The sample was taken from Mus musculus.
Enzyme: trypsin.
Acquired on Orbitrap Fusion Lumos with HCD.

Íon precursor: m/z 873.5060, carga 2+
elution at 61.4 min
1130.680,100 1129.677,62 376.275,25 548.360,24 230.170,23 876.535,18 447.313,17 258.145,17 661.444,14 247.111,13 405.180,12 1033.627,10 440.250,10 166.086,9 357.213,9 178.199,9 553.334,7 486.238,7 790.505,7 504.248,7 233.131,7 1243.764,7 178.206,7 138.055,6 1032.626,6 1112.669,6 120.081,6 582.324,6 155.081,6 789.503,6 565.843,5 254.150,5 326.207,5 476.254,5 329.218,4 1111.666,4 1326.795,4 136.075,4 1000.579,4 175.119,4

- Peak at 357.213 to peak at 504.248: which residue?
  The two peaks differ by 147.035; this matches methionine (M) with oxidation, residue mass 147.035.

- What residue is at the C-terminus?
  Lysine, symbol K.

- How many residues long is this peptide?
  Residue count: 15.

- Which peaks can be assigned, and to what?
  376.275 -> y(1) +K(+229.16); 447.313 -> y(2) +A; 548.360 -> y(3) +T; 661.444 -> y(4) +L; 789.503 -> y(5) +Q; 876.535 -> y(6) +S; 1032.626 -> y(8) +GV; 1129.677 -> y(9) +P; 258.145 -> b(3) +TGV; 357.213 -> b(4) +V; 504.248 -> b(5) +M(+15.99); 1111.666 -> y(9)-H2O; 440.250 -> b(5)-CH4SO; 486.238 -> b(5)-H2O; 553.334 -> b(6)-CH4SO; 329.218 -> a(4); 476.254 -> a(5); 155.081 -> internal-PG; 247.111 -> internal-VM(+15.99); 254.150 -> internal-PGV; 582.324 -> internal-PGVSQL; 230.170 -> tag ion

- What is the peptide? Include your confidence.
  1. TGVVM(+15.99)IPGVSQLTAK(+229.16) (0.99)